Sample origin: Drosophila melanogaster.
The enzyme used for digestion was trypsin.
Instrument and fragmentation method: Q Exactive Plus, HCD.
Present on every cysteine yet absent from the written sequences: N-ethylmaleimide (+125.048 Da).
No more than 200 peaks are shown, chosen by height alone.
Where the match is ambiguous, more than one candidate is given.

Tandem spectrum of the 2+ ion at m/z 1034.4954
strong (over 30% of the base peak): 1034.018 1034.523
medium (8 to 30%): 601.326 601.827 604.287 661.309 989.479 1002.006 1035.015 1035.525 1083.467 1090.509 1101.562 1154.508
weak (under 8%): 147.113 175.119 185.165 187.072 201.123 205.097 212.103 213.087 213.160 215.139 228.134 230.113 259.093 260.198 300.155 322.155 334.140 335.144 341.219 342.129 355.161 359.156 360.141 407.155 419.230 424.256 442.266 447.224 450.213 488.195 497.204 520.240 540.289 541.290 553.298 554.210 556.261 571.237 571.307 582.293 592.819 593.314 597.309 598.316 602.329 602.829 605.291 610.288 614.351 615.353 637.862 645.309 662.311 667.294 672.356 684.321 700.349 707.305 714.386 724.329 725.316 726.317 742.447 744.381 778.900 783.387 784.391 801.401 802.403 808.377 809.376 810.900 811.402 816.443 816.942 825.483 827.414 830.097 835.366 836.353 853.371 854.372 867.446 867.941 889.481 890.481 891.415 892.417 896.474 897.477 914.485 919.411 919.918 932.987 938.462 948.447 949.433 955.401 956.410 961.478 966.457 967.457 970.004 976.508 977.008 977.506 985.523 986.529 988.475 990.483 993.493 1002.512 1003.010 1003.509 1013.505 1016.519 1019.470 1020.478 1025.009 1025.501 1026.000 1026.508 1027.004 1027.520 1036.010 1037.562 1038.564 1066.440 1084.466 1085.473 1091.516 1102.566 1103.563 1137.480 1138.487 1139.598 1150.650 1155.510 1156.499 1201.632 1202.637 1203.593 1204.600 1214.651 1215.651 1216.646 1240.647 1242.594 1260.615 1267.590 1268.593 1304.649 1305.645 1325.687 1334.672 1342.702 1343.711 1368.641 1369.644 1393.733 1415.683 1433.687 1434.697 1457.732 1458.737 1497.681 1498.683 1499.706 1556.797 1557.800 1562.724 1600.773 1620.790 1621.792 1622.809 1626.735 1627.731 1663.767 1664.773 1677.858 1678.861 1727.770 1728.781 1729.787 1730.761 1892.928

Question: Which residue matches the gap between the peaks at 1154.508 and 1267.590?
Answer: The interval measures 113.082 and matches leucine or isoleucine (L/I), residue mass 113.084.

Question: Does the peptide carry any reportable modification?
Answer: The answer is yes: oxidation on M11 and oxidation on M17.

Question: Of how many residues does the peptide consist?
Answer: 18 amino acid residues.

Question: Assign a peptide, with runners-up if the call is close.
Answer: LVQTEETLAQM(+15.99)FGPGQM(+15.99)R
Confidence: 0.99

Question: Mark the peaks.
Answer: y1 at 175.12, a2 at 185.17, int. GPG at 212.10, b2 at 213.16, y2 at 322.16, b3 at 341.22, int. TEE-H2O at 342.13, int. QTE at 359.16, int. TEE at 360.14, b4-H2O at 424.26, b4 at 442.27, y3 at 450.21, y5-CH4SO at 540.29, y5-CH4SO M+1 at 541.29, b5-H2O at 553.30, b5 at 571.31, y6-CH4SO at 597.31, y6-CH4SO M+1 at 598.32, y5 at 604.29, y5 M+1 at 605.29, y6 at 661.31, y6 M+1 at 662.31, a6 at 672.36, b6 at 700.35, y7-CH4SO at 744.38, b7-H2O at 783.39, b7-H2O M+1 at 784.39, b7 at 801.40, b7 M+1 at 802.40, y7 at 808.38, y7 M+1 at 809.38, y8-CH4SO at 891.42, y8-CH4SO M+1 at 892.42, b8-H2O at 896.47, b8-H2O M+1 at 897.48, b8 at 914.49, y16-H2O^2 at 919.41, y16-H2O^2 M+1 at 919.92, b9 at 985.52, b9 M+1 at 986.53, y9-CH4SO at 1019.47, y9-CH4SO M+1 at 1020.48, prec-H2O^2 at 1025.50, prec-H2O^2 M+1 at 1026.00, prec-H2O^2 M+2 at 1026.51, prec-H2O^2 M+3 at 1027.00, y9-NH3 at 1066.44, y9 at 1083.47, y9 M+1 at 1084.47, y9 M+2 at 1085.47, y10-CH4SO at 1090.51, y10-CH4SO M+1 at 1091.52, y10-NH3 at 1137.48, y10-NH3 M+1 at 1138.49, y10 at 1154.51, y10 M+1 at 1155.51, y11-CH4SO at 1203.59, y11-CH4SO M+1 at 1204.60, b11-H2O at 1242.59, b11 at 1260.62, y11 at 1267.59, y11 M+1 at 1268.59, y12-CH4SO at 1304.65, y12-CH4SO M+1 at 1305.65, y12 at 1368.64, y12 M+1 at 1369.64, y13-CH4SO at 1433.69, y13-CH4SO M+1 at 1434.70, y13 at 1497.68, y13 M+1 at 1498.68, y14-CH4SO at 1562.72, b15-H2O at 1600.77, y14 at 1626.74, y14 M+1 at 1627.73, y15-CH4SO at 1663.77, y15-CH4SO M+1 at 1664.77, y15 at 1727.77, y15 M+1 at 1728.78, y15 M+2 at 1729.79

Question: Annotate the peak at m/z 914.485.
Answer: The signal at m/z 914.485 corresponds to b8, namely the first 8 residues (LVQTEETL), charge 1+.

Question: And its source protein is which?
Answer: Dynamin-like GTPase OPA1, mitochondrial (Opa1, A1Z9N0), residues 768 to 785 (not unique: other genes encoding it, 1).

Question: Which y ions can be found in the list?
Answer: y1, y2, y3, y5, y6, y7, y9, y10, y11, y12, y13, y14 and y15.

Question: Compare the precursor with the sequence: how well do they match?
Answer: theoretical_mz=1034.4955; error=-0.1 ppm.